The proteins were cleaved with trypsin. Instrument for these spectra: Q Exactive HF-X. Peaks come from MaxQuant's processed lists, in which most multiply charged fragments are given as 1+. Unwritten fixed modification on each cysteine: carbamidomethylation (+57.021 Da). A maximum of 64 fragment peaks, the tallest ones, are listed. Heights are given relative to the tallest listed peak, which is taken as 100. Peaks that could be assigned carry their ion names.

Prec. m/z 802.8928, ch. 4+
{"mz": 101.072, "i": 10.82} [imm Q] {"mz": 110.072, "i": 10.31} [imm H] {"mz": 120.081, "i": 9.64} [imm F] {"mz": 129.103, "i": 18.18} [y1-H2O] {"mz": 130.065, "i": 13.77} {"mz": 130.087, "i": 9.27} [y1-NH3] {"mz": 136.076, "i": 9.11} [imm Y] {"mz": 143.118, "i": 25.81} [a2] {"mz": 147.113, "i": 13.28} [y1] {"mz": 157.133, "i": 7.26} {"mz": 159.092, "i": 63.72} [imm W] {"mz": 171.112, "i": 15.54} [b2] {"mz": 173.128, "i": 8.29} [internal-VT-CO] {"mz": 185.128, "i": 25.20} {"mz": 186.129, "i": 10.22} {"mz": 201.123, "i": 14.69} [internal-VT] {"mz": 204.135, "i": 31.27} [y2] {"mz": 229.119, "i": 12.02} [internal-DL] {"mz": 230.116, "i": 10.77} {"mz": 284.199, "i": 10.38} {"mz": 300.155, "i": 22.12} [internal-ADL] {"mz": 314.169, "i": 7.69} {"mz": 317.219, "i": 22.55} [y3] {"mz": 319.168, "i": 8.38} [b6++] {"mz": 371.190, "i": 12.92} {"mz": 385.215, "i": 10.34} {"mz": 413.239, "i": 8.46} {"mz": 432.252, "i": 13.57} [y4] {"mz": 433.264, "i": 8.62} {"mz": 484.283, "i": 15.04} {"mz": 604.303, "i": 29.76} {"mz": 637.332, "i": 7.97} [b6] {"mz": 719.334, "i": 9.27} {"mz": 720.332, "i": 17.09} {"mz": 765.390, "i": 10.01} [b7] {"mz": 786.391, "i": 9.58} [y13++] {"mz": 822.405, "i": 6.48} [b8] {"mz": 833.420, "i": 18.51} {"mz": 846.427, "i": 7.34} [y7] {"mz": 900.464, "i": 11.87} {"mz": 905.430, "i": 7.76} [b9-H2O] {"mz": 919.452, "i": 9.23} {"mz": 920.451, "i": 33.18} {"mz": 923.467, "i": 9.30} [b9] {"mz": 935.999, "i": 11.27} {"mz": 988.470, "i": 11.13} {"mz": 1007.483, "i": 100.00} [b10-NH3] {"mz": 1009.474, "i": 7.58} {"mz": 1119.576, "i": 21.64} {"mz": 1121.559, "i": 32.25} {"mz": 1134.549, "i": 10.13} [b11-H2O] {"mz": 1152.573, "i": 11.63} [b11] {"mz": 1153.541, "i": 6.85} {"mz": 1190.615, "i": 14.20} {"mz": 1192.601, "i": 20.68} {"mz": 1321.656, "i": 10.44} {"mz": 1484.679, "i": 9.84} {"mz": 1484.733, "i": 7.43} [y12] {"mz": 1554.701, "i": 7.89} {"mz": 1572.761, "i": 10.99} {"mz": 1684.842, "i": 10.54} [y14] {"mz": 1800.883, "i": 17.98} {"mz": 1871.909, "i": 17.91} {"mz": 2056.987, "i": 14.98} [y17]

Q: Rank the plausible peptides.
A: AVTLHDQGTTQWADLSSQFYLREEDIGK
Chance of being right: 99%
Alternatives: none

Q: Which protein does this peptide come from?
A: Ubiquitin-like modifier-activating enzyme 1 (Uba1, Q5U300), residues 98 to 125.

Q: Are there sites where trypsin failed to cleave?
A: Yes: after R22 (1 in all).

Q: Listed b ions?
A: b2, b6, b7, b8, b9 and b11.